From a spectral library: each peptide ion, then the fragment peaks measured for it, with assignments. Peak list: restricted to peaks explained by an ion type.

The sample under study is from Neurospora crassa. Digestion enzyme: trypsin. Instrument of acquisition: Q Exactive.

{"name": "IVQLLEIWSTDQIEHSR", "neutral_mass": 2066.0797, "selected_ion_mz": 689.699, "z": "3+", "productMz": [101.072, 102.056, 110.072, 158.093, 159.092, 175.120, 185.166, 213.160, 245.129, 262.152, 338.211, 341.220, 355.237, 356.220, 399.210, 454.302, 484.280, 528.254, 536.755, 621.291, 629.794, 641.341, 752.373, 769.398, 884.429, 985.468, 1055.483, 1072.505, 1258.583, 1371.664], "y": [45, 13, 60, 8, 63, 44, 100, 42, 90, 19, 19, 44, 14, 26, 35, 9, 10, 31, 8, 8, 8, 17, 13, 33, 20, 23, 9, 59, 44, 9], "label": ["immonium Q", "immonium E", "immonium H", "y1-NH3", "immonium W", "y1", "a2", "b2", "y2-NH3", "y2", "LLE-H2O internal", "b3", "QLL internal", "LLE internal", "y3", "b4", "QLLE internal", "y4", "y9²⁺", "y10-NH3²⁺", "y10²⁺", "y5", "y6-NH3", "y6", "y7", "y8", "y9-NH3", "y9", "y10", "y11"]}
ID confidence: 0.99

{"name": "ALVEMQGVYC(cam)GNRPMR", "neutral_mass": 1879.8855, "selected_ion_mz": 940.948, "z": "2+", "productMz": [101.072, 104.054, 112.088, 136.077, 157.134, 158.093, 175.120, 185.129, 201.125, 213.161, 229.119, 260.108, 284.198, 285.159, 317.130, 342.203, 360.161, 385.247, 386.187, 395.235, 403.214, 413.240, 527.232, 542.288, 544.282, 559.324, 605.291, 656.331, 660.805, 669.313, 672.346, 713.342, 726.329, 729.364, 730.378, 734.834, 790.345, 799.359, 848.893, 873.379, 905.430, 931.944, 932.440, 1036.448, 1053.471, 1135.518, 1152.539, 1192.534, 1209.568, 1320.588, 1322.571, 1450.692, 1451.638, 1468.662, 1478.687, 1580.672, 1678.756, 1706.769], "y": [6, 6, 12, 6, 60, 5, 66, 100, 6, 4, 44, 15, 53, 4, 12, 6, 5, 14, 6, 3, 68, 41, 4, 6, 11, 3, 6, 5, 3, 14, 5, 20, 4, 6, 11, 72, 4, 11, 15, 28, 5, 5, 21, 49, 17, 6, 3, 61, 10, 26, 4, 6, 21, 3, 11, 20, 10, 6], "label": ["immonium Q", "immonium M", "immonium R-NH3", "immonium Y", "a2", "y1-NH3", "y1", "b2", "VE-CO internal", "LV internal", "VE internal", "MQ internal", "b3", "QGV internal", "MQG internal", "LVE internal", "VEM internal", "a4", "y3-NH3", "b4-H2O", "y3", "b4", "y8²⁺", "y4-NH3", "b5", "y4", "y10²⁺", "y5-NH3", "y11-NH3²⁺", "y11²⁺", "b6", "y6-NH3", "y12-NH3²⁺", "b7", "y6", "y12²⁺", "y13-H2O²⁺", "y13²⁺", "y14²⁺", "y7-NH3", "y15²⁺", "p-H2O²⁺", "p-NH3²⁺", "y8-NH3", "y8", "y9-NH3", "y9", "y10-NH3", "y10", "y11-NH3", "b12", "a13", "y12-NH3", "y12", "b13", "y13-NH3", "y14-H2O", "b15"]}
ID confidence: 0.99

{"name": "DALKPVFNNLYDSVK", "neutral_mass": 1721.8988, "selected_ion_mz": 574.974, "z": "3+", "productMz": [120.081, 129.103, 130.087, 136.076, 147.113, 159.077, 187.072, 246.182, 254.152, 300.157, 315.204, 325.224, 333.214, 342.177, 344.197, 348.120, 366.129, 391.197, 430.234, 431.221, 448.243, 472.292, 505.241, 525.306, 572.286, 596.378, 611.304, 624.373, 724.386, 771.443, 838.425, 935.449, 952.470, 1082.513, 1099.539], "y": [96, 100, 21, 25, 39, 64, 30, 12, 3, 9, 3, 10, 32, 3, 10, 11, 11, 3, 3, 3, 29, 11, 4, 4, 8, 3, 61, 15, 14, 3, 8, 4, 3, 3, 3], "label": ["immonium F", "y1-H2O", "y1-NH3", "immonium Y", "y1", "a2", "b2", "y2", "b5-H2O²⁺", "b3", "y3-H2O", "KPV internal", "y3", "NNL internal", "PVF internal", "YDS-H2O internal", "YDS internal", "NLY internal", "y4-H2O", "y4-NH3", "y4", "KPVF internal", "NNLY internal", "b5", "PVFNN internal", "a6", "y5", "b6", "y6", "b7", "y7", "y8-NH3", "y8", "y9-NH3", "y9"]}
ID confidence: 0.99